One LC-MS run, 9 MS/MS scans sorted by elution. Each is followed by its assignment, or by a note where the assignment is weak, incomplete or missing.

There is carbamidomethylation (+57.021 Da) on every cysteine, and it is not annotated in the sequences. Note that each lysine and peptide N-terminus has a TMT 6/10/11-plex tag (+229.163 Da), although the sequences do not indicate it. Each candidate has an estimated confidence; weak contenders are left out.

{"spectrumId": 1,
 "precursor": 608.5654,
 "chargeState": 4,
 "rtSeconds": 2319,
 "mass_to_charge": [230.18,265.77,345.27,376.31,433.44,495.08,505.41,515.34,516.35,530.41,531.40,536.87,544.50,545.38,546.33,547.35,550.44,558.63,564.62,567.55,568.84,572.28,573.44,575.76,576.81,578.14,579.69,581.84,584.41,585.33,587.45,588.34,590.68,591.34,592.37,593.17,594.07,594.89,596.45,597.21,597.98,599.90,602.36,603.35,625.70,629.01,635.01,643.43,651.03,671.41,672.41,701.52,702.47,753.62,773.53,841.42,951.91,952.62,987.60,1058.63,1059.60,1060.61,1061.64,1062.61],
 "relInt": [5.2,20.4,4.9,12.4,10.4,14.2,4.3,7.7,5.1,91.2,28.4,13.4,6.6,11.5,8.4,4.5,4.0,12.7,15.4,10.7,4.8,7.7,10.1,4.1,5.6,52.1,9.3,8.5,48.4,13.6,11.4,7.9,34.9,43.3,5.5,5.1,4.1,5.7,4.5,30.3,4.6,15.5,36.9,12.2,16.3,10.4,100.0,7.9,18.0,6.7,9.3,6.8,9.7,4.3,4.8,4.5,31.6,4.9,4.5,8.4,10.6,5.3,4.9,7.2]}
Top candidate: GVTDTREPS[Phospho]PGSHSALPGK 50%; GVTDTREPSPGSHS[Phospho]ALPGK 35%; GVTDTREPSPGS[Phospho]HSALPGK 10%
Same sequence; the site is what is uncertain.
Fragment ions (best match): {"265.77": "y3(2+)", "376.31": "y1", "433.44": "y2", "495.08": "b7(2+)", "530.41": "y3", "531.40": "y3+i", "573.44": "b14(3+)", "578.14": "b9-H3PO4(2+) or y15-H3PO4(3+)", "584.41": "precursor-H3PO4(4+)", "590.68": "y10(2+)", "597.21": "b15(3+)", "602.36": "b4", "603.35": "b4+i", "635.01": "b16(3+)", "643.43": "y4", "841.42": "b6-H2O", "951.91": "b16(2+)"}

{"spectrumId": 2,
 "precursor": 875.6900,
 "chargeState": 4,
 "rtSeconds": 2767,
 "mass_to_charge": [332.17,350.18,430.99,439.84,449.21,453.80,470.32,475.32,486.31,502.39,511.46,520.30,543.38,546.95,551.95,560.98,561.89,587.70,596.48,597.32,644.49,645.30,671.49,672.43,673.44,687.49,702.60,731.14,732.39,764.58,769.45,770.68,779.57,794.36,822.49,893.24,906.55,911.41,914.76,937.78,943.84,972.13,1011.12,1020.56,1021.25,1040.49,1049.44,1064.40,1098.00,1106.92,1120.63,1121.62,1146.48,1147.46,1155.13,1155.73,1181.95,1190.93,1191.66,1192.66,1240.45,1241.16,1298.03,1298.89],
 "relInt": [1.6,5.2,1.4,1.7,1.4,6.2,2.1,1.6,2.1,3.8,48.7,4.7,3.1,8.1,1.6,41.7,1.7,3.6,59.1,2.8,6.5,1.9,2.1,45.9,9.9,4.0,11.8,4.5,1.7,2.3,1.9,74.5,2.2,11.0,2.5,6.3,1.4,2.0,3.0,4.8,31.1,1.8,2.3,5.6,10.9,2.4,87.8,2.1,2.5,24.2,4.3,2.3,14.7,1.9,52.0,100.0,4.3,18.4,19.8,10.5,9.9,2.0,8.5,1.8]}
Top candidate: GAQGEPHDVAPN[Deamidated]GPSAGGLAIPQSSSSSSRPPTR 90%
Mods: deamidation on N12
Calculated monoisotopic mass: 3498.7290 Da
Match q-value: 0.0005
Residues the ladder does not order: G1-Q3, P6-H7, P14-A16, G17-I21, P22-R30, P31-R34
Fragment ions: {"453.80": "b7(2+)", "470.32": "y4", "486.31": "b3", "511.46": "b8(2+)", "543.38": "b4", "560.98": "b9(2+)", "596.48": "b10(2+)", "672.43": "b5", "673.44": "b5+i", "687.49": "y13(2+)", "702.60": "b12(2+)", "731.14": "b13(2+)", "770.68": "y24(3+)", "794.36": "y25(3+)", "893.24": "y18(2+)", "943.84": "y29(3+)", "1020.56": "y21(2+)", "1049.44": "y22(2+)", "1064.40": "b21(2+)", "1106.92": "y23(2+)", "1120.63": "b9", "1121.62": "b9+i", "1146.48": "y24-H2O(2+) or y24-NH3(2+)", "1155.13": "y24(2+)", "1190.93": "y25(2+)", "1191.66": "b10", "1192.66": "b10+i", "1240.45": "y26(2+)", "1298.03": "y27(2+)"}

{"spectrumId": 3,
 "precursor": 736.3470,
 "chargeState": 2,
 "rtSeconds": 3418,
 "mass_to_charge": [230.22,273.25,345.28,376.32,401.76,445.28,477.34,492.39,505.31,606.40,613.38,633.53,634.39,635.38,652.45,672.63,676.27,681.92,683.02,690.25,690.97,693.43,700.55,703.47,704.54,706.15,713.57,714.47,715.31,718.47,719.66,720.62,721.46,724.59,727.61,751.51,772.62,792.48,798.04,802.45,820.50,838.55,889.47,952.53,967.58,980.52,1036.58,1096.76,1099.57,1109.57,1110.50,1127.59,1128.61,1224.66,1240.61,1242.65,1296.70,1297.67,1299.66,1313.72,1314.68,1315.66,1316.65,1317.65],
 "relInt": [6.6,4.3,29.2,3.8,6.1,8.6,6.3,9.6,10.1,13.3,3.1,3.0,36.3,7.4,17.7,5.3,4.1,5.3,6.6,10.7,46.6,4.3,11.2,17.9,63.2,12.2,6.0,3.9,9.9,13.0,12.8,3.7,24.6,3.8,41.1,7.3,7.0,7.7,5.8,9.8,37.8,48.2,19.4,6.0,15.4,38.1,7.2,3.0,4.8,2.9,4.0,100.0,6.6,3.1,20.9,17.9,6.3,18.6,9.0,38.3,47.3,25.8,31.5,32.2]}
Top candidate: DCESVCFIGR 99%
Mods: only the fixed ones
Calculated monoisotopic mass: 1470.6798 Da
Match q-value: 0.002
Residues the ladder does not order: F7-I8
Fragment ions: {"345.28": "b1 or y3", "376.32": "y6(2+)", "477.34": "a2", "492.39": "y4", "505.31": "b2", "606.40": "a3", "634.39": "b3", "652.45": "y5", "693.43": "a4", "703.47": "b4-H2O", "721.46": "b4", "727.61": "precursor-H2O(2+)", "751.51": "y6", "792.48": "a5", "802.45": "b5-H2O", "820.50": "b5", "838.55": "y7", "952.53": "a6", "967.58": "y8", "980.52": "b6", "1099.57": "a7", "1127.59": "y9", "1128.61": "y9+i", "1240.61": "b8", "1297.67": "b9"}

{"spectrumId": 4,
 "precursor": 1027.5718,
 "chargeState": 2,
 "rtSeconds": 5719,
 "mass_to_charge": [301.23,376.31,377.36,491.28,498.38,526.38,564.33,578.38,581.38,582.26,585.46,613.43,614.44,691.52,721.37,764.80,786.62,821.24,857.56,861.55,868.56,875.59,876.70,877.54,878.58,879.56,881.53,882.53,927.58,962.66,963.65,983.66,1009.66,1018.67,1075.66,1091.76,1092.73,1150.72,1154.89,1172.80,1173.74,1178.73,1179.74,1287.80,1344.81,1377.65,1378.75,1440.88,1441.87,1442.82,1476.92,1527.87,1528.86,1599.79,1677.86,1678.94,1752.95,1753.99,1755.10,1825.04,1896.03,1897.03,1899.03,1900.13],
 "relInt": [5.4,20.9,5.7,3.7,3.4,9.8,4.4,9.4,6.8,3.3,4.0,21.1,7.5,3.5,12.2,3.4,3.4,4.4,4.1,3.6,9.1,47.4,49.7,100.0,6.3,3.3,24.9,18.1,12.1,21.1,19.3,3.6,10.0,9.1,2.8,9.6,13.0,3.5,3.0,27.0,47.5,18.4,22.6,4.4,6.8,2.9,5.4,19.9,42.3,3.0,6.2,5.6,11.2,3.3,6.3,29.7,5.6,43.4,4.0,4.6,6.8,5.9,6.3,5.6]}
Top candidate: APGASPGN[Deamidated]PLSPSLSDK 80%; APGASPGNPLSPSLSDK isolated at M+1 5%
Deamidation and a 13C precursor both add about 1 Da.
Fragment ions (best match): {"301.23": "b1", "376.31": "y1", "377.36": "y1+i", "491.28": "y2", "498.38": "a4", "526.38": "b4", "578.38": "y3", "585.46": "a5", "613.43": "b5", "614.44": "b5+i", "691.52": "y4", "721.37": "y12(2+)", "857.56": "y6-H2O", "868.56": "y16-H2O(2+)", "875.59": "y6", "877.54": "y16(2+)", "962.66": "y7", "1018.67": "precursor-H2O(2+)", "1092.73": "b10", "1154.89": "y9-H2O", "1172.80": "y9", "1179.74": "b11", "1287.80": "y10", "1344.81": "y11", "1441.87": "y12", "1442.82": "y12+i", "1476.92": "b14", "1528.86": "y13", "1599.79": "y14", "1678.94": "b16", "1753.99": "y16", "1755.10": "y16+i"}

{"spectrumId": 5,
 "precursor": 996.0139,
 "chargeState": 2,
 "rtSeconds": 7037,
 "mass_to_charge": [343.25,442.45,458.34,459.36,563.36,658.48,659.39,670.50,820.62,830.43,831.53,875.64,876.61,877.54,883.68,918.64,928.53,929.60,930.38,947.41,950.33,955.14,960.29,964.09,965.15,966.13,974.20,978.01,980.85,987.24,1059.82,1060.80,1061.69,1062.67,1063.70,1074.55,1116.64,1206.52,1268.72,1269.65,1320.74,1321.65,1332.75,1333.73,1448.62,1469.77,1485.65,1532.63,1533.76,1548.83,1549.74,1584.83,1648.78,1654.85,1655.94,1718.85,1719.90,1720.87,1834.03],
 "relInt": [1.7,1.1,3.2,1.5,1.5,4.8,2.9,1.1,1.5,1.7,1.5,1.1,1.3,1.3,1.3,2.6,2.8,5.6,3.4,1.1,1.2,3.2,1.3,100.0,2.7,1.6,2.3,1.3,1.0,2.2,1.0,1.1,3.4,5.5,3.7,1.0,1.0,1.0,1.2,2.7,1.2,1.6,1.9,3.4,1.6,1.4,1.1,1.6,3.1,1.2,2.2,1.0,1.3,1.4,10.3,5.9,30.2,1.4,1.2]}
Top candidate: LVTDCVAAM[Oxidation]N[Deamidated]PDAVLR 85%; something else 15%
Mods: oxidation on M9 and deamidation on N10
Calculated monoisotopic mass: 1990.0066 Da
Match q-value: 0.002
Residues the ladder does not order: L1-V2, T3-D4, C5-N10, P11-D12, A13-R16
Fragment ions: {"458.34": "y4", "658.48": "b4", "987.24": "precursor-H2O(2+)", "1321.65": "b10", "1333.73": "y12", "1533.76": "b12", "1549.74": "y14"}

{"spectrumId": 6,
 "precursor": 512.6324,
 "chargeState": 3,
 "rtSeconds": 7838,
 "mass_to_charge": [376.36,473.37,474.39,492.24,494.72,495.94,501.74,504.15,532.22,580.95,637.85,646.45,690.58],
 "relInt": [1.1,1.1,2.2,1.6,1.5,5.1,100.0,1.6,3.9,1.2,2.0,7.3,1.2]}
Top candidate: FLEAIENNK 70%; something else 30%
Fragment ions: none made

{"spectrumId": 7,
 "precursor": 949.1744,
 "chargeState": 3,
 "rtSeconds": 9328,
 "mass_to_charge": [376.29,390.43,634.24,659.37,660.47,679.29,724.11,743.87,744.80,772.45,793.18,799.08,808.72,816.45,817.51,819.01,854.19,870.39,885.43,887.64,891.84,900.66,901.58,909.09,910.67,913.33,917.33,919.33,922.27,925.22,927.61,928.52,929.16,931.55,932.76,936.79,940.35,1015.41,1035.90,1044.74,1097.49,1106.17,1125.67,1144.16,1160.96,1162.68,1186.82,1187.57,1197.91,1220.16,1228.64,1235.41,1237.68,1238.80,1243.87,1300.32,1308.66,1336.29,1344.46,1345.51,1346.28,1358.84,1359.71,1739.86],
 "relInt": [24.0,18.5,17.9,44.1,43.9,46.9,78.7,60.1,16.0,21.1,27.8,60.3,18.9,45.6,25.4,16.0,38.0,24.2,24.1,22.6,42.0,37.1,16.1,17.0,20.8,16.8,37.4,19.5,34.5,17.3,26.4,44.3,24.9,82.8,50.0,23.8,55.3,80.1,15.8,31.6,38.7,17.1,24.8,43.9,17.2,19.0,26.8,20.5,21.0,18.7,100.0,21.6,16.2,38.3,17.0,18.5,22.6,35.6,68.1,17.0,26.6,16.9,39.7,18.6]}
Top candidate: CPSLKQAQDQ[Deamidated]WLDEQLSIAR 40%; CPSLKQAQDQWLDEQLSIAR isolated at M+1 10%; something else 50%
Deamidation and a 13C precursor both add about 1 Da.
Fragment ions (best match): {"390.43": "b1", "743.87": "b9(2+)", "793.18": "y13-H2O(2+)", "808.72": "b10(2+)", "816.45": "y7", "817.51": "y7+i", "931.55": "y8", "1015.41": "b13(2+)", "1044.74": "y9 or b5", "1144.16": "b15(2+)", "1228.64": "y19(2+)", "1235.41": "b17-H2O(2+)", "1243.87": "b7", "1336.29": "b19(2+)", "1359.71": "y11"}

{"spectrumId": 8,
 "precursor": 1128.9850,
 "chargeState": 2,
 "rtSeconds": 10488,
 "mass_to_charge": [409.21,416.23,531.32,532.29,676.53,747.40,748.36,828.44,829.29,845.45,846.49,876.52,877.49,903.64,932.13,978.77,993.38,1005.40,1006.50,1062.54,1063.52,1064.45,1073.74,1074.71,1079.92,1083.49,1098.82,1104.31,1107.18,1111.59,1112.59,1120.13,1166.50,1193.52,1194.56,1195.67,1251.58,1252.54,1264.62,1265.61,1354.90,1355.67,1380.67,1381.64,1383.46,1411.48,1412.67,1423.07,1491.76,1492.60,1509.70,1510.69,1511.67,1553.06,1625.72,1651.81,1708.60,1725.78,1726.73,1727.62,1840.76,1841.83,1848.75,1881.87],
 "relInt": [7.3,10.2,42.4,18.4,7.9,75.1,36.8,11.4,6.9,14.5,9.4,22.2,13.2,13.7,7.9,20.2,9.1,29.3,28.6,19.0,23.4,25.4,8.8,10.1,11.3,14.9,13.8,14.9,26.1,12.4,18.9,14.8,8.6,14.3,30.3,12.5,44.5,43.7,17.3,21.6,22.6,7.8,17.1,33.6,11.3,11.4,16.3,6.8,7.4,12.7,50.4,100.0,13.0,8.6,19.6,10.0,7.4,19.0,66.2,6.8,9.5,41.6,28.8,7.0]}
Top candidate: WDTDEEGMAFCFEYAR isolated at M+1 99%
Mods: only the fixed ones
Calculated monoisotopic mass: 2254.9502 Da
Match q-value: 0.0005
Residues the ladder does not order: T3-D4, C11-E13, Y14-R16
Fragment ions: {"409.21": "y3", "416.23": "b1", "531.32": "b2", "532.29": "b2+i", "747.40": "b4", "748.36": "b4+i", "828.44": "y6-NH3", "829.29": "y6-NH3+i", "845.45": "y6", "846.49": "y6+i", "876.52": "b5", "877.49": "b5+i", "1005.40": "b6", "1062.54": "b7", "1063.52": "y8", "1193.52": "b8", "1194.56": "y9", "1195.67": "y9+i", "1251.58": "y10", "1252.54": "y10+i", "1264.62": "b9", "1380.67": "y11", "1491.76": "y12-H2O", "1492.60": "y12-NH3", "1509.70": "y12", "1708.60": "y14-NH3", "1725.78": "y14", "1840.76": "y15"}

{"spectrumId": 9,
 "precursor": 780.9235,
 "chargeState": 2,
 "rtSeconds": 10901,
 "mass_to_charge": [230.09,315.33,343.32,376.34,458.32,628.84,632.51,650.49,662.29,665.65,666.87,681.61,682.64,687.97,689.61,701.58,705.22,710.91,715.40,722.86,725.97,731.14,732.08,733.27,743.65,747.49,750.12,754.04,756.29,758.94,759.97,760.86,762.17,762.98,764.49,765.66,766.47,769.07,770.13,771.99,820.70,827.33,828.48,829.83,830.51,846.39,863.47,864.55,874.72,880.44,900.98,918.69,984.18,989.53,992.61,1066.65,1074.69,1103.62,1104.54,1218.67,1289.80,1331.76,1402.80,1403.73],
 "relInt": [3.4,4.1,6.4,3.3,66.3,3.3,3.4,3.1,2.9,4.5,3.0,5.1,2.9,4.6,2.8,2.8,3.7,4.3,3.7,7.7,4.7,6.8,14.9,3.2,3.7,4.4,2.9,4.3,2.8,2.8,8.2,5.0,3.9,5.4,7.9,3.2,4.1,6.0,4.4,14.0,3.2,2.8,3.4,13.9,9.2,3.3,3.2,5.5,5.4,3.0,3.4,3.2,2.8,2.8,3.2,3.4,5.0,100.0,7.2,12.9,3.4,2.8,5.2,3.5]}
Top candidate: IDPWSFVSAGPR 98%
Mods: only the fixed ones
Calculated monoisotopic mass: 1559.8299 Da
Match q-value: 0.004
Residues the ladder does not order: P3-S5, F6-V7, S8-G10, P11-R12
Fragment ions: {"315.33": "a1", "343.32": "b1", "458.32": "b2", "715.40": "y7-H2O", "771.99": "precursor-H2O(2+)", "828.48": "b5", "989.53": "y9-NH3", "1074.69": "b7", "1103.62": "y10", "1104.54": "y10+i", "1218.67": "y11", "1289.80": "b10"}

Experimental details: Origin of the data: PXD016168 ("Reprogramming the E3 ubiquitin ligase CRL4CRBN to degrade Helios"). Sample: Homo sapiens. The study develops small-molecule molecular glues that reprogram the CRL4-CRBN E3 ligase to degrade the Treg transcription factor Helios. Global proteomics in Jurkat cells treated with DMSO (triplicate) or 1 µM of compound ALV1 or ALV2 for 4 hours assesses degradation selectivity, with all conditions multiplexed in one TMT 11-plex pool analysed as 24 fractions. Protein digestion was performed with trypsin. The peptide ions were fragmented by CID; the mass spectrometer was Orbitrap Fusion Lumos. The fragment scans are low resolution (about ±0.5 m/z).